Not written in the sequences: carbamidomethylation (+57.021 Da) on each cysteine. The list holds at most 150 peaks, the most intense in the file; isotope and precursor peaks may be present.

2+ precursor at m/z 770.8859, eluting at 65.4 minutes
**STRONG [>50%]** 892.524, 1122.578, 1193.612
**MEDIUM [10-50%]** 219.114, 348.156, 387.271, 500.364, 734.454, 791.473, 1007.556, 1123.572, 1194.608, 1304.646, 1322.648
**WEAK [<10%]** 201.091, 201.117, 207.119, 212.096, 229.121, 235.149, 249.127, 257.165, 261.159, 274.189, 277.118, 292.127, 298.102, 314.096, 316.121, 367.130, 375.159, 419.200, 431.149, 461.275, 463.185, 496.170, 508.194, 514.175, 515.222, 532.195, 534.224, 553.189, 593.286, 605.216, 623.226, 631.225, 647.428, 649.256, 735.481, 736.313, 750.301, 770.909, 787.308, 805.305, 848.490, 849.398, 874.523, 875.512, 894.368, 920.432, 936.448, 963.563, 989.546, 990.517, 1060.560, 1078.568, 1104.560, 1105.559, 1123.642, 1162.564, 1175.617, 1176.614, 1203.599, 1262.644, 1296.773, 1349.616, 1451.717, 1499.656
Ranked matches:
* AFEADDTGSFILVR (secure, 99%)
Modifications: none | Formula: C69H105N17O23 | Calculated monoisotopic mass: 1539.7569 Da | Explained intensity: 87% | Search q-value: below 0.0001 | Neutral mass: 1539.757 Da | Residues whose order the peaks leave open: A1-F2, V13-R14
Explained peaks: 219.11 (b2) | 249.13 (internal FE-CO) | 257.17 (y2-NH3) | 261.16 (internal FI) | 274.19 (y2) | 277.12 (internal FE) | 348.16 (b3) | 387.27 (y3) | 419.20 (b4) | 461.28 (internal SFIL) | 463.19 (internal FEAD) | 500.36 (y4) | 534.22 (b5) | 631.23 (b6-H2O) | 647.43 (y5) | 649.26 (b6) | 734.45 (y6) | 750.30 (b7) | 791.47 (y7) | 874.52 (y8-H2O) | 875.51 (y8-NH3) | 892.52 (y8) | 894.37 (b9) | 989.55 (y9-H2O) | 990.52 (y9-NH3) | 1007.56 (y9) | 1104.56 (y10-H2O) | 1105.56 (y10-H2O iso1) | 1122.58 (y10) | 1123.57 (y10 iso1) | 1175.62 (y11-H2O) | 1176.61 (y11-H2O iso1) | 1193.61 (y11) | 1194.61 (y11 iso1) | 1304.65 (y12-H2O) | 1322.65 (y12) | 1451.72 (y13-H2O)

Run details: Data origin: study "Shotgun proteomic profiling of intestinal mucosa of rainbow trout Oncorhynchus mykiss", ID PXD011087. This one is from Oncorhynchus mykiss. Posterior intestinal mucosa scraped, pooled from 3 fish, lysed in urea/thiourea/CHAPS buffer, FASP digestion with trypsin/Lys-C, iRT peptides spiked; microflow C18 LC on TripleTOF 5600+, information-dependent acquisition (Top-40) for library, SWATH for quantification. The peptides come from proteins digested with trypsin. The spectra were recorded on TripleTOF 5600.